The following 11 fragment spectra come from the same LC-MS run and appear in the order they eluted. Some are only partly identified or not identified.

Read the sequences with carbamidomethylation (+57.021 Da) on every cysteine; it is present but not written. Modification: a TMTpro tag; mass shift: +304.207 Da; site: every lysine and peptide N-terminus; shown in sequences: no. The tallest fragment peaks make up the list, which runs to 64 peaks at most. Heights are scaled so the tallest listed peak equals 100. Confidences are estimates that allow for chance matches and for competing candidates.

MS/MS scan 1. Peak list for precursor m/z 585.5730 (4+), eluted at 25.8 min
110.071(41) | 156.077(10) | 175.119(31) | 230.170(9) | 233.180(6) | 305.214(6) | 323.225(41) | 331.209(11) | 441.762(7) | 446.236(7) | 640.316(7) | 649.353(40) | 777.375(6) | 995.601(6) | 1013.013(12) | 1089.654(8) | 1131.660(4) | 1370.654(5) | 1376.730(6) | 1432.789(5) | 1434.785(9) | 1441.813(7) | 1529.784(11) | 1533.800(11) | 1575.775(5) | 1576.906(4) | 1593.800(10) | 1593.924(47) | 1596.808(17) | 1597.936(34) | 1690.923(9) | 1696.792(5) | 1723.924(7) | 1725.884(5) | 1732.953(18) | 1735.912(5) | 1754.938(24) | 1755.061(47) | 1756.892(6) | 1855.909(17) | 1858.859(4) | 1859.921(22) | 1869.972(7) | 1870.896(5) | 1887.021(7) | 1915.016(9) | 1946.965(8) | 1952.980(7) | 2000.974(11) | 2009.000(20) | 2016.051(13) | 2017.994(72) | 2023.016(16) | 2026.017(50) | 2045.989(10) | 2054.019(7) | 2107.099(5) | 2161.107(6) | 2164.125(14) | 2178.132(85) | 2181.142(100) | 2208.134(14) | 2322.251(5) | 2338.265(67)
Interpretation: unassigned

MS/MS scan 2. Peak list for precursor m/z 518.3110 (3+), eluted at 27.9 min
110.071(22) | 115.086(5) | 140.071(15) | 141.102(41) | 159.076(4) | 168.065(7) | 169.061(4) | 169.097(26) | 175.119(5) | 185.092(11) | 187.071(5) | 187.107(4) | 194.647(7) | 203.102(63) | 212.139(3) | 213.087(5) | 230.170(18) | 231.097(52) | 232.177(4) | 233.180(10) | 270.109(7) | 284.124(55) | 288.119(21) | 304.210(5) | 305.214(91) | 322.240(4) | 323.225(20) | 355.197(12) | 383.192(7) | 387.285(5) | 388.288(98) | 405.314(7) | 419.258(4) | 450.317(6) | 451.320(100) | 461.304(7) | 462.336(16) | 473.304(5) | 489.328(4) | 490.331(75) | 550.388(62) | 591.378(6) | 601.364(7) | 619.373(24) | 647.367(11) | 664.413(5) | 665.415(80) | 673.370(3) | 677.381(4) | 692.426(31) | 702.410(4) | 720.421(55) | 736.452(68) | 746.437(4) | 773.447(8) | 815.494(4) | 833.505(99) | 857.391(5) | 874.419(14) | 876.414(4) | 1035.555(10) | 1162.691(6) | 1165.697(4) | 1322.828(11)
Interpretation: SGSIAAPDVK
Confidence: speculative
Could also be: SGSIAPADVK (speculative)
Fragment assignments under the best match: 451.320 is y1; 550.388 is y2; 665.415 is y3; 833.505 is y5; 720.421 is b5; 815.494 is y5-H2O; 702.410 is b5-H2O; 773.447 is b6-H2O; 692.426 is a5; 284.124 is int APD; 383.192 is int APDV; 305.214 is intact tag

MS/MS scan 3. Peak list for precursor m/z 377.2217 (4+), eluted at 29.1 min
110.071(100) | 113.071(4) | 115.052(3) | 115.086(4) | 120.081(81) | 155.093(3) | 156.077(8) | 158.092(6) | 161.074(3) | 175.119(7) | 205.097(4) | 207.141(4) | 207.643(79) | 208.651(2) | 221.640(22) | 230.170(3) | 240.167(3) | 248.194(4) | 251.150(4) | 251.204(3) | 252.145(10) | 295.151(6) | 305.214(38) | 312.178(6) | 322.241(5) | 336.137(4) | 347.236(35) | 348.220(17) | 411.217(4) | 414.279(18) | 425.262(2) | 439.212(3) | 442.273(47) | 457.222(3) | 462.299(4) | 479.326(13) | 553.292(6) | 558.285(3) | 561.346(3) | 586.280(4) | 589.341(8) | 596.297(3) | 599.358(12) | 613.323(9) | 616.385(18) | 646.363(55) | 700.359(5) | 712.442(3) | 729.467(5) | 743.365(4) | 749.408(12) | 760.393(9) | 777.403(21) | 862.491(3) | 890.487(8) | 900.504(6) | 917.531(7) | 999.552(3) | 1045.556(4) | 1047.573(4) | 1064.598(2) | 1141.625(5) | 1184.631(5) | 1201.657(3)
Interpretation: unassigned

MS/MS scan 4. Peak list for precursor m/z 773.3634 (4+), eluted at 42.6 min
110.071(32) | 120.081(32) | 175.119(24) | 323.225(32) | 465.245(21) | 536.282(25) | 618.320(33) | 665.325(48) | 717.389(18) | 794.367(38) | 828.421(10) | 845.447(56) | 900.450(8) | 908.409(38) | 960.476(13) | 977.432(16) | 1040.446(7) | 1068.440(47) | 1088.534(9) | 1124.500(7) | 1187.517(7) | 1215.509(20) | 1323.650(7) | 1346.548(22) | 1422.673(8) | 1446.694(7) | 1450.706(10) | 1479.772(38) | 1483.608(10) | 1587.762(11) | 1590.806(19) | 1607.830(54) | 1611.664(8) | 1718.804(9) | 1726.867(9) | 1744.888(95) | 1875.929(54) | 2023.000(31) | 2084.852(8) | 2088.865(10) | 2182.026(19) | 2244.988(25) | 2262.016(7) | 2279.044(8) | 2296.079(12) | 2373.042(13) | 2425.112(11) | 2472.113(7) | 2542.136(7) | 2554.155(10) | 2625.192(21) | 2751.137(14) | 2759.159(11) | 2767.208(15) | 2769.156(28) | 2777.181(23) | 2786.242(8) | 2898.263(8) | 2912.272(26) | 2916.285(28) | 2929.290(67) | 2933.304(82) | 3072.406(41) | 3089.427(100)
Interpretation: unidentified

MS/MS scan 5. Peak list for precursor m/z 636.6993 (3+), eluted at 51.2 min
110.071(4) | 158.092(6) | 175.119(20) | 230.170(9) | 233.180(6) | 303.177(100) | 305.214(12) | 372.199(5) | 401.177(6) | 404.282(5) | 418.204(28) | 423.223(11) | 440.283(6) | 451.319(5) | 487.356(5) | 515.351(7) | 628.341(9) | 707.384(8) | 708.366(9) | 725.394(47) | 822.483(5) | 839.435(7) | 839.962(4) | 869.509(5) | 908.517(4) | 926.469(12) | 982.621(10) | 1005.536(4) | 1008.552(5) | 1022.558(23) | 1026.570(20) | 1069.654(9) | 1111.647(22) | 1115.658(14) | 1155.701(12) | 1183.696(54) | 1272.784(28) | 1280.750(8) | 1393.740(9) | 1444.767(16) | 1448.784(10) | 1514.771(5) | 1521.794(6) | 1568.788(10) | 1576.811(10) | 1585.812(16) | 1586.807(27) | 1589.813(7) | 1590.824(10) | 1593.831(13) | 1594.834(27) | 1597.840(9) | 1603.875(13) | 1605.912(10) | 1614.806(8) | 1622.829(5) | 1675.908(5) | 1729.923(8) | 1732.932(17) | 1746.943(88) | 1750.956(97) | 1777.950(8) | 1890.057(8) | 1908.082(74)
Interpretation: unidentified

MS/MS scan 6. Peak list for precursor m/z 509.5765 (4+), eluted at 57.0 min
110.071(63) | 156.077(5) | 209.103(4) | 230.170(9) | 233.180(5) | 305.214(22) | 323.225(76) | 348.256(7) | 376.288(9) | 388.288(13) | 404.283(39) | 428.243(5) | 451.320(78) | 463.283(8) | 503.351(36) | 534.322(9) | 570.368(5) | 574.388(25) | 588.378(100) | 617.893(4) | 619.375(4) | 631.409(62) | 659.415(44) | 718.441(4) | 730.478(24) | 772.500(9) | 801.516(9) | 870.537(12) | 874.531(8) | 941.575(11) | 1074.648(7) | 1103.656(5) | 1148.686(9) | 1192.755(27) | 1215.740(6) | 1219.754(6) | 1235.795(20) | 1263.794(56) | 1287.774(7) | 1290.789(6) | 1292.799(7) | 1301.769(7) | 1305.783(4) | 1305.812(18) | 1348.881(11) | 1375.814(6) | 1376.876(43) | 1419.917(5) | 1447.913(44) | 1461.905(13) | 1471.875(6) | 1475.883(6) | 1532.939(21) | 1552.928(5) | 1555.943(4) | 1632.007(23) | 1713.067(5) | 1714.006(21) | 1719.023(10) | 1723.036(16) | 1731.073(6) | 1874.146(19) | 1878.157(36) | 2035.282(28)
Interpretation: unidentified

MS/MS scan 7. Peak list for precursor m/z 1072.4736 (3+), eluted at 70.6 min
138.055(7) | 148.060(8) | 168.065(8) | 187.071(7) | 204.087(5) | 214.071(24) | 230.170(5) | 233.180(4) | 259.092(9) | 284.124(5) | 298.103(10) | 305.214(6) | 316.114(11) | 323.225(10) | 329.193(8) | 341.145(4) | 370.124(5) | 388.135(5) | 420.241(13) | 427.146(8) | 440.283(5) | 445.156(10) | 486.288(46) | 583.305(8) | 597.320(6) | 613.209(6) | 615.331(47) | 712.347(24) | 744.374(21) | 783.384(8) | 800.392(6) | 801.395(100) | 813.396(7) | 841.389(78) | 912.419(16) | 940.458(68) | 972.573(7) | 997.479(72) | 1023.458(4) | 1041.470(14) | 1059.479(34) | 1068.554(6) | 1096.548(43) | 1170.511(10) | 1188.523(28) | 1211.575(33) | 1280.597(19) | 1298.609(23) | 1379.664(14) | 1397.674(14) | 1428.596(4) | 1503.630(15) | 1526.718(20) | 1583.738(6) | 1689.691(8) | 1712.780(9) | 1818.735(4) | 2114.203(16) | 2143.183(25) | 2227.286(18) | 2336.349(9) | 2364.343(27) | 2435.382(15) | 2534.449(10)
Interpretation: unidentified

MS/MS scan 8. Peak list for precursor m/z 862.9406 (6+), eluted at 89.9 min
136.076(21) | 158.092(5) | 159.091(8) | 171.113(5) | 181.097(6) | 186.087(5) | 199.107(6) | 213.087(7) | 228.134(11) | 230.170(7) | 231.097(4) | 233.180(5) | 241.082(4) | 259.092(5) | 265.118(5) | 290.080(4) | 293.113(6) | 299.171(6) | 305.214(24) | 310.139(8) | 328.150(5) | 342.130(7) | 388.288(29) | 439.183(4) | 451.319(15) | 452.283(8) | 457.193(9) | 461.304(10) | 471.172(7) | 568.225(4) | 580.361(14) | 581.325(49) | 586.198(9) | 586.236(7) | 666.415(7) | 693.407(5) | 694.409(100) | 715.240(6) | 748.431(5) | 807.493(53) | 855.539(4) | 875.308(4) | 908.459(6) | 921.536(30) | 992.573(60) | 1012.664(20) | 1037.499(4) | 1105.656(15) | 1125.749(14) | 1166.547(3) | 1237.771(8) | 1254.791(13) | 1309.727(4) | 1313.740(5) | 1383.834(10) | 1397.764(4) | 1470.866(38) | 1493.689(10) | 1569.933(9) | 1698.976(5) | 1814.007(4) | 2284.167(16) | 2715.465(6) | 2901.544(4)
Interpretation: unidentified

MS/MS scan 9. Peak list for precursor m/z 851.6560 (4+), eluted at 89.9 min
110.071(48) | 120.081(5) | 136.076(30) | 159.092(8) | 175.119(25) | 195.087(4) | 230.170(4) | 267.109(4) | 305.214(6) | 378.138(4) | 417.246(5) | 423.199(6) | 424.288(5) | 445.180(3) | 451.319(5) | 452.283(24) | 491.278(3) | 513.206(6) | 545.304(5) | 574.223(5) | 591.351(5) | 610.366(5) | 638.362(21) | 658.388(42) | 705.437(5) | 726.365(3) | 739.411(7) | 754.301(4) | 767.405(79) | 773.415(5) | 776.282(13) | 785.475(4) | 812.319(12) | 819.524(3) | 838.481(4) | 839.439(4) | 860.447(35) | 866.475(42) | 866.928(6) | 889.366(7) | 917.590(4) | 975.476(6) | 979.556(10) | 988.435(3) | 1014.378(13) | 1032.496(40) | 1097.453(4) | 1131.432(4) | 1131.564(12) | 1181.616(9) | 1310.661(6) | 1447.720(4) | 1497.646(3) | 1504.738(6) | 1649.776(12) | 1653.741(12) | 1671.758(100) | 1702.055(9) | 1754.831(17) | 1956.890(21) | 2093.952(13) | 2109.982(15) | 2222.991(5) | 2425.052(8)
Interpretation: no reliable match

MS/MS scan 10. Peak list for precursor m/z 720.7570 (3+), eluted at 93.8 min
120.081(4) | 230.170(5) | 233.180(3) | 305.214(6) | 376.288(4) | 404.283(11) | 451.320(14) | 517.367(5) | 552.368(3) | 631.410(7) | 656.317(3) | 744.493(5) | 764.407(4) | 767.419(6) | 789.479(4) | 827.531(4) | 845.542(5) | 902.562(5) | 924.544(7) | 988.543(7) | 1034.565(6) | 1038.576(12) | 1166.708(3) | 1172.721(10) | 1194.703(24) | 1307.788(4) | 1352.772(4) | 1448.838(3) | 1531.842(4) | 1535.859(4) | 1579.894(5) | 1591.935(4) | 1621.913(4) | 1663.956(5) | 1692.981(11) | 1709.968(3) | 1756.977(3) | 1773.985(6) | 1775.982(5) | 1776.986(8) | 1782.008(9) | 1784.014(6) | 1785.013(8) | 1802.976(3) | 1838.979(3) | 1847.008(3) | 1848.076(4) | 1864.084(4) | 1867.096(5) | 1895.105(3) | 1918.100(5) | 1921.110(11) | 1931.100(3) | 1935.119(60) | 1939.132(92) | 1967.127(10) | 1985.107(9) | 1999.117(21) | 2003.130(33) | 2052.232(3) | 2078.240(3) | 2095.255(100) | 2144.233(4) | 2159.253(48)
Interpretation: not identified

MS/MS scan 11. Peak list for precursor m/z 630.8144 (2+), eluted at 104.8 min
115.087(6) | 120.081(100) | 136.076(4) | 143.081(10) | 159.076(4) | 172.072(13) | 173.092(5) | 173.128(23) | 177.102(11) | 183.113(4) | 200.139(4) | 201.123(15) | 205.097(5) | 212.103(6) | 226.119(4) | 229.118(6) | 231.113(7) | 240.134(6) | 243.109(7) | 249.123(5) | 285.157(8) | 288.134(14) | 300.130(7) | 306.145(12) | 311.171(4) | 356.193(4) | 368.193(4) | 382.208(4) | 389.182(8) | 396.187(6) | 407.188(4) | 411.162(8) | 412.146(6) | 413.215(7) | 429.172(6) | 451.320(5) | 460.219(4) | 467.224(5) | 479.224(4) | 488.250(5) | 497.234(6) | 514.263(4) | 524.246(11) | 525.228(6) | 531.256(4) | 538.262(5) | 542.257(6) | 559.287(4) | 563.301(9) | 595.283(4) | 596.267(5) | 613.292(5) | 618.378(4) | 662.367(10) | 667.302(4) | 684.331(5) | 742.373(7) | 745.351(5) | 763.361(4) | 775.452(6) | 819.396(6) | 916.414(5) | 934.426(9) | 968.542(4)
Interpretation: none found

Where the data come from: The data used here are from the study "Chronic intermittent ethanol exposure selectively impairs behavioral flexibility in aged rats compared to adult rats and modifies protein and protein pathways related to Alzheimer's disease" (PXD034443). Species of origin: Rattus norvegicus. Sample conditions: material: hippocampus; time: aged (70 weeks old at start); tmt mix: ethanol gavage and water gavage rats; fraction: 19. Digestion was done with trypsin. Source instrument: Q Exactive HF.